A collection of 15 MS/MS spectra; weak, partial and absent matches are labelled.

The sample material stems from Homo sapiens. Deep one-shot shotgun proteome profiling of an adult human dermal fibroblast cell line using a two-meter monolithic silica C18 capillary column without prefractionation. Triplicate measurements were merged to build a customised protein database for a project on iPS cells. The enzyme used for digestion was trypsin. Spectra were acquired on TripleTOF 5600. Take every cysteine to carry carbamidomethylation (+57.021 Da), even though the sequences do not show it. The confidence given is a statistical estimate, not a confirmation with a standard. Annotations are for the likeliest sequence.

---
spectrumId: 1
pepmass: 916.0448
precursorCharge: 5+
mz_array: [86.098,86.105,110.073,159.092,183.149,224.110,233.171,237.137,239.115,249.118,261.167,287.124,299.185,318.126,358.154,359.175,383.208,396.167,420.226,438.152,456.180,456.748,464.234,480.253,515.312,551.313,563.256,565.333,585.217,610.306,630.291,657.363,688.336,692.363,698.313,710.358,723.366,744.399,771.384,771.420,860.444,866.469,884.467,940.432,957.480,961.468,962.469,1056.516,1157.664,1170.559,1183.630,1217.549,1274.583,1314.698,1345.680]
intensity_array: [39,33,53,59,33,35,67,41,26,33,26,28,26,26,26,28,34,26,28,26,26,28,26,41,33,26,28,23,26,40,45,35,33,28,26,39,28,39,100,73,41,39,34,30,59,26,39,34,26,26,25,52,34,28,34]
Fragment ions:
* 688.34 = y5
* 299.19 = b3
* 771.38 = b7
* 957.48 = b8
* 1217.55 = b10
* 1274.58 = b11
* 884.47 = y15-H2O++
* 940.43 = b8-NH3
* 359.18 = int(PFN)
* 86.10 = L/I immonium
* 110.07 = H immonium
* 159.09 = W immonium
First choice: RAAPFNNWMEGAMEDLQDMFIVHSIEEIQSLITAHEQFK
Estimated confidence: tentative, 60%

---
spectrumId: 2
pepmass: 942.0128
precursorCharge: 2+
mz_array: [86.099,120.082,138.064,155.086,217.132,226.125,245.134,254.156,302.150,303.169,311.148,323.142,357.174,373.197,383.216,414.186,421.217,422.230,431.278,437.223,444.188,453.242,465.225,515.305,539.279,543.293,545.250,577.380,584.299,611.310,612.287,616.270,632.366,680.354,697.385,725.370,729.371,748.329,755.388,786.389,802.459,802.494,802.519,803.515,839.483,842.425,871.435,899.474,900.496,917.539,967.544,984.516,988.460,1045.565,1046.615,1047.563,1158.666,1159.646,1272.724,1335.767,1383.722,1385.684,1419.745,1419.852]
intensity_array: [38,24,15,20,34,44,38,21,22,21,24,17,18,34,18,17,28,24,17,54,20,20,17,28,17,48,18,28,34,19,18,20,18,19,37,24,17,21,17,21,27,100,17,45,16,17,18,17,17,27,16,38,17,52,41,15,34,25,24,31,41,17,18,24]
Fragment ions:
* 577.38 = y5
* 802.49 = y7
* 1045.57 = y10
* 1158.67 = y11
* 155.09 = b2
* 302.15 = b3
* 465.23 = b4
* 612.29 = b5
* 725.37 = b6
* 900.50 = y8-NH3
* 437.22 = a4
* 86.10 = L/I immonium
* 120.08 = F immonium
First choice: GPFYFILGADPQFGLIK
Estimated confidence: good, 90%
Molecular formula: C94H135N19O22
Residues the ladder does not order: G1-P2, G8-D10, P11-Q12, F13-K17

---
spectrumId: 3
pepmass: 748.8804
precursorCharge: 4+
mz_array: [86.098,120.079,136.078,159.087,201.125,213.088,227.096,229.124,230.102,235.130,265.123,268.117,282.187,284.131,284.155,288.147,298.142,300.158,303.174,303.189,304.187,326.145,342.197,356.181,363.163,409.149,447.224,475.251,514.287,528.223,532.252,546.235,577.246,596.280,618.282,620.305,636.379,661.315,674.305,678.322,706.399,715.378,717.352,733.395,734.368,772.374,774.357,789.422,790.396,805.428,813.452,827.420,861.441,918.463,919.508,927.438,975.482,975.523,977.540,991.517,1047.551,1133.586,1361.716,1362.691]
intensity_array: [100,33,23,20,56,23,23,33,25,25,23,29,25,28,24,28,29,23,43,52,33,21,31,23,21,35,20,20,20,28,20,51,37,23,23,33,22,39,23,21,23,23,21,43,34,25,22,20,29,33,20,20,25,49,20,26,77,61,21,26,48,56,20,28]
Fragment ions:
* 303.17 = y2
* 620.31 = y5
* 733.40 = y6
* 861.44 = y7
* 918.46 = y8
* 975.48 = y9
* 409.15 = b3
* 577.25 = b5
* 715.38 = y6-H2O
* 772.37 = b7-NH3
* 447.22 = int(AFDI)
* 86.10 = L/I immonium
* 120.08 = F immonium
* 136.08 = Y immonium
First choice: YMNPAIVAPDAFDIIDLSAGGQLTTDQR
Estimated confidence: good, 90%
Molecular formula: C131H206N34O44S
Residues the ladder does not order: Y1-N3, P4-A5, I6-A19, T24-D26, Q27-R28

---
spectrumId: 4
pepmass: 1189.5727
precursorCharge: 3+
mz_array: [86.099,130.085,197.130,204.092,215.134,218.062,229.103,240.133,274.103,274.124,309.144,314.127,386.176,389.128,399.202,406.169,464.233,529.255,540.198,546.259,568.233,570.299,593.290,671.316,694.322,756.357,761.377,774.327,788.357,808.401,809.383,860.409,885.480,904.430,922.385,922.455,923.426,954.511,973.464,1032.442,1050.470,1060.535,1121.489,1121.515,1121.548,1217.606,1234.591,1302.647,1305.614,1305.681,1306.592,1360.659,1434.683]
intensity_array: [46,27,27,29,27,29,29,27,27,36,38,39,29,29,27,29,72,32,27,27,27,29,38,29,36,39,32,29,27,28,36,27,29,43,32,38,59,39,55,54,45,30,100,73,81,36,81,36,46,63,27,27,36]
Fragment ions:
* 464.23 = y4
* 694.32 = y6
* 1050.47 = y9
* 1121.52 = y10
* 1234.59 = y11
* 1305.61 = y12
* 973.46 = b9
* 1060.54 = b10
* 1302.65 = b12
* 130.09 = y1-NH3
* 1032.44 = y9-H2O
* 197.13 = b2-H2O
* 86.10 = L/I immonium
First choice: ITAVDKTEDSLEGCLDCLLQALAQNNTETSEK
Estimated confidence: good, 90%
Molecular formula: C146H244N40O59S2
Residues the ladder does not order: I1-D9, L11-E12, G13-Q20, Q24-N26, T27-E28, T29-K32

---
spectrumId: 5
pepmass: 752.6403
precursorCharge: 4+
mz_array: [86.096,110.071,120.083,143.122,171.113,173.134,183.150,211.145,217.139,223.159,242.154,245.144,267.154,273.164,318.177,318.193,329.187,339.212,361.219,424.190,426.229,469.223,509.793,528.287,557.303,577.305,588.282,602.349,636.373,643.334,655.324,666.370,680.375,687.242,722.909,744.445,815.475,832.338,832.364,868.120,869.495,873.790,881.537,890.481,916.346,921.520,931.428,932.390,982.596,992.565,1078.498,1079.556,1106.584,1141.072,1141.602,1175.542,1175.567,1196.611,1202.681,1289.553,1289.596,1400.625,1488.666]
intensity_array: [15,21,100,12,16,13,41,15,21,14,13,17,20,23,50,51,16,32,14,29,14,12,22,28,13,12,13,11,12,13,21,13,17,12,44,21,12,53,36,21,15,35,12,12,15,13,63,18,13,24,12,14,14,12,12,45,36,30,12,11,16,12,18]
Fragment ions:
* 832.34 = y6
* 931.43 = y7
* 1078.50 = y8
* 1175.54 = y9
* 588.28 = y9++
* 1289.60 = y10
* 1488.67 = y12
* 1141.07 = y19++
* 873.79 = y22+++
* 171.11 = b2
* 318.18 = b3
* 1400.63 = y11-NH3
* 1196.61 = y20-NH3++
* 329.19 = int(LQS)
* 86.10 = L/I immonium
* 110.07 = H immonium
* 120.08 = F immonium
First choice: GLFAPLQSIQTLHLAQNPFVCDCHLK
Estimated confidence: good, 90%
Molecular formula: C135H211N37O37S2
Residues the ladder does not order: G1-L2, P5-Q7, S8-L14, A15-Q16, C21-K26

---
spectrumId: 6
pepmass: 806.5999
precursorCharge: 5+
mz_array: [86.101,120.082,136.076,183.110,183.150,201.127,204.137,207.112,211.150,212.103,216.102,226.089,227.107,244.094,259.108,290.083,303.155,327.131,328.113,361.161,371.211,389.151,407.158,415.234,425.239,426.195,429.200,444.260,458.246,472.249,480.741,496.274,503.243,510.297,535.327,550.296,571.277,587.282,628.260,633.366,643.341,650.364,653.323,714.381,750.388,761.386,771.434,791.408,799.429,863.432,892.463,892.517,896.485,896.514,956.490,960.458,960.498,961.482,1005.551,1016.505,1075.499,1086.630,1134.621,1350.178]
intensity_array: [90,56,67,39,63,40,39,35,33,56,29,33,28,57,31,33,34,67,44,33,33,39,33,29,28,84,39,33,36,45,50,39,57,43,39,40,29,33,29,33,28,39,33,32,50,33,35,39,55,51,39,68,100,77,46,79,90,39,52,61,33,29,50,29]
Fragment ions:
* 633.37 = y6
* 863.43 = y8
* 960.46 = y9
* 480.74 = y9++
* 1075.50 = y10
* 771.43 = b7
* 201.13 = y2-NH3
* 503.24 = y5-NH3
* 327.13 = b3-H2O
* 328.11 = b3-NH3
* 426.20 = b4-H2O
* 120.08 = F immonium
First choice: ESQVLLTLTNPVENLTHVTLFECEEGDPDDINSTAK
Estimated confidence: tentative, 60%

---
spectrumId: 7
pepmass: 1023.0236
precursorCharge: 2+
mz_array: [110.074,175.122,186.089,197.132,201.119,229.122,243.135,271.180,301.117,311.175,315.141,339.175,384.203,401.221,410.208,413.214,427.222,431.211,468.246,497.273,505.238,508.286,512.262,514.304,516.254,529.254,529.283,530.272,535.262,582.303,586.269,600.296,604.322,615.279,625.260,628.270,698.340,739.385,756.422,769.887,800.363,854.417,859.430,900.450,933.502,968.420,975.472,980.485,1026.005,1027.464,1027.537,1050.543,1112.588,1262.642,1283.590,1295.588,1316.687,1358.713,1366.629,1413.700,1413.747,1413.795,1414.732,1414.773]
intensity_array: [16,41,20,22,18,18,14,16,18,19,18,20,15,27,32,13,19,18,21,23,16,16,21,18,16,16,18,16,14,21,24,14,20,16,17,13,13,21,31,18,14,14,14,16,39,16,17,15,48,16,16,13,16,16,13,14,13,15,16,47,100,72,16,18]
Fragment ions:
* 175.12 = y1
* 401.22 = y3
* 514.30 = y4
* 756.42 = y6
* 1112.59 = y9
* 1316.69 = y11
* 1413.75 = y12
* 186.09 = b2
* 497.27 = y4-NH3
* 739.39 = y6-NH3
* 615.28 = b6-NH3
* 529.28 = int(PGFNI)
First choice: GQEAFVPGFNIEELLPER
Estimated confidence: good, 90%
Molecular formula: C93H141N23O29
Residues the ladder does not order: G1-Q2, E3-V6, G8-F9, N10-E12, E13-L14, P16-E17

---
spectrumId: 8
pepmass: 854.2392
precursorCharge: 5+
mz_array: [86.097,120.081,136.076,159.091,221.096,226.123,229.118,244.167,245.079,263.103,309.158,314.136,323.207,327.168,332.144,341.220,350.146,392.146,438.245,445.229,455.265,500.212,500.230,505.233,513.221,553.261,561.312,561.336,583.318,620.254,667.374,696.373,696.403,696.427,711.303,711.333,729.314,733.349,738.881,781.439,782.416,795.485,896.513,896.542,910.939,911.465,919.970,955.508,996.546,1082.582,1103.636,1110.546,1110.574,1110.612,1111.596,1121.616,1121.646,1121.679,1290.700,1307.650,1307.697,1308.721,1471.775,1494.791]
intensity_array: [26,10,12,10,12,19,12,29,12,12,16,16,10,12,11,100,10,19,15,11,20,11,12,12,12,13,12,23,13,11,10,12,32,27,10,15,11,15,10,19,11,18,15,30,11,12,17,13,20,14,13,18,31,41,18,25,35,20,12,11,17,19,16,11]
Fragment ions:
* 244.17 = y2
* 341.22 = y3
* 455.27 = y4
* 583.32 = y5
* 696.40 = y6
* 795.49 = y7
* 896.51 = y8
* 1121.65 = y10
* 561.31 = y10++
* 1307.70 = y12
* 332.14 = b3
* 445.23 = b4
* 782.42 = b7
* 996.55 = b9
* 1110.57 = b10
* 323.21 = y3-H2O
* 1103.64 = y10-H2O
* 314.14 = b3-H2O
* 738.88 = b13-H2O++
* 910.94 = b16-H2O++
* 1082.58 = a10
* 229.12 = int(EV)
* 245.08 = int(DE)
* 263.10 = int(FD)
* 309.16 = int(NPP)
* 327.17 = int(PQT)
* 392.15 = int(FDE)
* 500.21 = int(PTWD)
* 505.23 = int(IFDE)
* 667.37 = int(PQTVLQ)
* 86.10 = L/I immonium
* 120.08 = F immonium
* 136.08 = Y immonium
* 159.09 = W immonium
First choice: TTEIIHSTLNPTWDQTIIFDEVEIYGEPQTVLQNPPK
Estimated confidence: good, 90%
Molecular formula: C193H296N46O63
Residues the ladder does not order: T1-E3, I5-S7, T8-L9, P11-Y25, G26-E27, P28-Q29, P36-K37

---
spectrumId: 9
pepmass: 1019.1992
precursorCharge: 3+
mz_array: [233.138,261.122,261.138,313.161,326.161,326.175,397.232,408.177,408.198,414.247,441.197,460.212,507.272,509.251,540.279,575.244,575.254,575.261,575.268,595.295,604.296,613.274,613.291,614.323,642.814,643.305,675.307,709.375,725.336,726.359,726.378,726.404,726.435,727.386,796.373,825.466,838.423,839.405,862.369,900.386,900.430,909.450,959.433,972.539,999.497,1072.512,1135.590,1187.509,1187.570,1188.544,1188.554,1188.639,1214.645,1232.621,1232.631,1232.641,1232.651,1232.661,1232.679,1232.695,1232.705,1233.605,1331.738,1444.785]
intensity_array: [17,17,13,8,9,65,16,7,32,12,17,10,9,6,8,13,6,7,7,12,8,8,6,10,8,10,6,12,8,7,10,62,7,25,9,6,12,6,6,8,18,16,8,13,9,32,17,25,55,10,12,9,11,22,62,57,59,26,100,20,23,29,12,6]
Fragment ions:
* 414.25 = y4
* 726.38 = y7
* 825.47 = y8
* 972.54 = y9
* 1135.59 = y10
* 1232.64 = y11
* 1444.79 = y13
* 326.18 = b3
* 613.29 = b5
* 838.42 = b7
* 909.45 = b8
* 1072.51 = b9
* 709.38 = y7-NH3
* 1214.65 = y11-H2O
* 595.30 = b5-H2O
* 441.20 = int(DPLD)
* 575.24 = int(PQAYD)
First choice: IPDWTPQAYDPLDVLVPYFVPNTPAAR
Estimated confidence: good, 90%
Molecular formula: C145H211N33O40
Residues the ladder does not order: I1-D3, W4-T5, P6-Q7, D10-V14, L15-V16, P21-T23, P24-R27

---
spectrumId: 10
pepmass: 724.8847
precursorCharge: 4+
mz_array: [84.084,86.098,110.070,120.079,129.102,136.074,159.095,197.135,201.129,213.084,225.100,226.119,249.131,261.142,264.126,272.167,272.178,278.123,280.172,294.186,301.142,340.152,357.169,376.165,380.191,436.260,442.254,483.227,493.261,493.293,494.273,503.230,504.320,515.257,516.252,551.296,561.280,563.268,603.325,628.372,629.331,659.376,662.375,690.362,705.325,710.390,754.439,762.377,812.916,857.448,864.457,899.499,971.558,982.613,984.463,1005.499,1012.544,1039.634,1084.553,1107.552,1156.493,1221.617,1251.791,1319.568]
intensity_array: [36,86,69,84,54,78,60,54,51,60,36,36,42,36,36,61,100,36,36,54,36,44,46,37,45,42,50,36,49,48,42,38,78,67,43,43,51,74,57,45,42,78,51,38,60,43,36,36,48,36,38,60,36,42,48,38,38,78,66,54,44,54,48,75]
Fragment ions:
* 1221.62 = y10
* 690.36 = b6
* 494.27 = b9++
* 551.30 = b10++
* 629.33 = b11++
* 1107.55 = b20++
* 516.25 = b5-H2O
* 1084.55 = b10-NH3
* 86.10 = L/I immonium
* 110.07 = H immonium
* 136.07 = Y immonium
First choice: DVYVGRPSLNRPIHASEPQPHNRTR
Estimated confidence: tentative, 60%

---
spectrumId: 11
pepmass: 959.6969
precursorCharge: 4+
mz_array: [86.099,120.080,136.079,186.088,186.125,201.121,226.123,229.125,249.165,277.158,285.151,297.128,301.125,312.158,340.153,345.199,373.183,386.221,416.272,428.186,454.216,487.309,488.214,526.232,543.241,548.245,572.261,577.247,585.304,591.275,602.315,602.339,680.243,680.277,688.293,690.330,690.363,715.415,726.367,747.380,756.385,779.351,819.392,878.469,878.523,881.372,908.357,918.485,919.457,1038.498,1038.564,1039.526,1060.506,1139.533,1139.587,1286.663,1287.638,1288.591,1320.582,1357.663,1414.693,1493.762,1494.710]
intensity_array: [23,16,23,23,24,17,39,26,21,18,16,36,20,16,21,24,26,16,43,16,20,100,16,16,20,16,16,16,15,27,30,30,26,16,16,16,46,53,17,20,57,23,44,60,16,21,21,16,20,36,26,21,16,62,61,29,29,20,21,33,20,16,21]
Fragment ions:
* 690.36 = y6
* 747.38 = y7
* 1038.50 = y9
* 1139.53 = y10
* 1494.71 = y14
* 186.09 = b2
* 186.13 = y2-H2O
* 690.33 = y13-H2O++
* 86.10 = L/I immonium
* 120.08 = F immonium
First choice: GQGEYTGSWSHGFEVLGVYTWPSGNTYQGTWAQGK
Estimated confidence: tentative, 60%

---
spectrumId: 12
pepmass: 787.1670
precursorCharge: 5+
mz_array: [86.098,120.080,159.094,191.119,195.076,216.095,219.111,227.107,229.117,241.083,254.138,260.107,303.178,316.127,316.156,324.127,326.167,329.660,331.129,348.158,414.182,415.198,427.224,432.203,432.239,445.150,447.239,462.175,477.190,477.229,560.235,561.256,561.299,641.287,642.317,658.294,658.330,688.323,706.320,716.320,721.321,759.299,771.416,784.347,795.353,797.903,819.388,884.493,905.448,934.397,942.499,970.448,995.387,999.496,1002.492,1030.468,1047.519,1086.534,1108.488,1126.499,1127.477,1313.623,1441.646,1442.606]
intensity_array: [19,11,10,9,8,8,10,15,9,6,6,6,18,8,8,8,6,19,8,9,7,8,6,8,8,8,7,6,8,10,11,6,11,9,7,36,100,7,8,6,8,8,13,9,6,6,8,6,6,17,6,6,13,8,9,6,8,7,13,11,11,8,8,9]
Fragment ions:
* 303.18 = y2
* 561.26 = y4
* 329.66 = y5++
* 884.49 = y7
* 999.50 = y8
* 1086.53 = y9
* 219.11 = b2
* 348.16 = b3
* 477.19 = b4
* 819.39 = b7
* 934.40 = b8
* 1047.52 = b9
* 1030.47 = b21++
* 415.20 = y3-NH3
* 641.29 = y5-NH3
* 560.24 = b5-H2O
* 191.12 = a2
* 86.10 = L/I immonium
* 120.08 = F immonium
* 159.09 = W immonium
First choice: AFEETQIDIPGGGSHGGSTMSLWEVMQSDLIPEEQR
Estimated confidence: good, 90%
Molecular formula: C168H259N45O60S2
Residues the ladder does not order: A1-F2, T5-I7, P10-S21, L22-Q27, Q35-R36

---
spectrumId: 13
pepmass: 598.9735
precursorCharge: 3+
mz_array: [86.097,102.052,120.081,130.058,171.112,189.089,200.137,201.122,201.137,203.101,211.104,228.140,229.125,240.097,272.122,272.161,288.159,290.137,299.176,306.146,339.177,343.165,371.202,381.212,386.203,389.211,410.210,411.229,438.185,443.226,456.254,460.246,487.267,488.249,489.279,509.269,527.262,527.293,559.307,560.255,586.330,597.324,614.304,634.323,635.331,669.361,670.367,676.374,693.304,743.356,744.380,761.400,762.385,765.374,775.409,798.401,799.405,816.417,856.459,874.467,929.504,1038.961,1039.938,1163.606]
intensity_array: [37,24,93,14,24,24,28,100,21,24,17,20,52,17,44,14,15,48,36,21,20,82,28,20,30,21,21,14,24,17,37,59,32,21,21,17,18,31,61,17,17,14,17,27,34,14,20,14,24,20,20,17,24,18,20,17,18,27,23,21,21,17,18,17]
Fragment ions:
* 762.39 = y13++
* 201.12 = b2
* 272.16 = b3
* 86.10 = L/I immonium
* 120.08 = F immonium
First choice: SLALTGPYDGFYLSYK
Estimated confidence: tentative, 60%

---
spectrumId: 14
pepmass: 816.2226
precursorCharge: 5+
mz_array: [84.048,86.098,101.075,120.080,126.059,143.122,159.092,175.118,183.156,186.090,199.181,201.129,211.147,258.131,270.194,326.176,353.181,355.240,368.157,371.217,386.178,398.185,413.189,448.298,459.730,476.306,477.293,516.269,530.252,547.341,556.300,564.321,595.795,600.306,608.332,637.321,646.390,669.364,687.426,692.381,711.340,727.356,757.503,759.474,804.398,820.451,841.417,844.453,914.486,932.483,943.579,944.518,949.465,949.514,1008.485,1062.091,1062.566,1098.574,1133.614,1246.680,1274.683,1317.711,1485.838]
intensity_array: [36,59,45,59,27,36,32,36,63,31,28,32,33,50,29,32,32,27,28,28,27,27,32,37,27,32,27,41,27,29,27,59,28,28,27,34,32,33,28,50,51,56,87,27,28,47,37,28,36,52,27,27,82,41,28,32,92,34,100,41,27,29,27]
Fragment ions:
* 175.12 = y1
* 564.32 = y4
* 692.38 = y5
* 820.45 = y6
* 949.47 = y7
* 1062.57 = y8
* 1133.61 = y9
* 1246.68 = y10
* 1317.71 = y11
* 669.36 = b7
* 86.10 = L/I immonium
* 120.08 = F immonium
First choice: GIVAAQETQIQELAAANQESSHVQQQALALEQQFLER
Estimated confidence: good, 90%
Molecular formula: C174H282N52O61
Residues the ladder does not order: G1-E7, T8-Q26, F34-E36

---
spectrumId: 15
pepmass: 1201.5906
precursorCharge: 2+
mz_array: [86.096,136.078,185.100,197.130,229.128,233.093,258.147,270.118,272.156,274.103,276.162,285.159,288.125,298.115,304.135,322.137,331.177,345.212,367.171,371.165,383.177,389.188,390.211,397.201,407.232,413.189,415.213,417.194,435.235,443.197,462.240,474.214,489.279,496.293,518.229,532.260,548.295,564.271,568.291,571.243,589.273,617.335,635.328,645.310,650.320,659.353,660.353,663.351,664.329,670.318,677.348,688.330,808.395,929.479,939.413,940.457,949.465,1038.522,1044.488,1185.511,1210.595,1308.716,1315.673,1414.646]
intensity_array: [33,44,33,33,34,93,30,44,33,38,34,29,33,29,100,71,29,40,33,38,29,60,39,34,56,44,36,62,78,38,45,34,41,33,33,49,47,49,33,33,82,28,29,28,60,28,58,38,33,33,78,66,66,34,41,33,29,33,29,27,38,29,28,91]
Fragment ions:
* 462.24 = y3
* 650.32 = y5
* 808.40 = y7
* 939.41 = y8
* 1210.60 = y11
* 1414.65 = y13
* 322.14 = b3
* 677.35 = b6
* 258.15 = y2-H2O
* 670.32 = y12-H2O++
* 233.09 = b2-H2O
* 304.14 = b3-H2O
* 659.35 = b6-H2O
* 389.19 = int(AVMS)
* 518.23 = int(PDGFT)
* 86.10 = L/I immonium
* 136.08 = Y immonium
First choice: YSALIEVPDGFTAVMSASTWEK
Estimated confidence: good, 90%
Molecular formula: C109H164N24O35S
Residues the ladder does not order: Y1-A3, L4-E6, V7-D9, G10-F11, T12-V14, S16-A17, S18-T19, W20-K22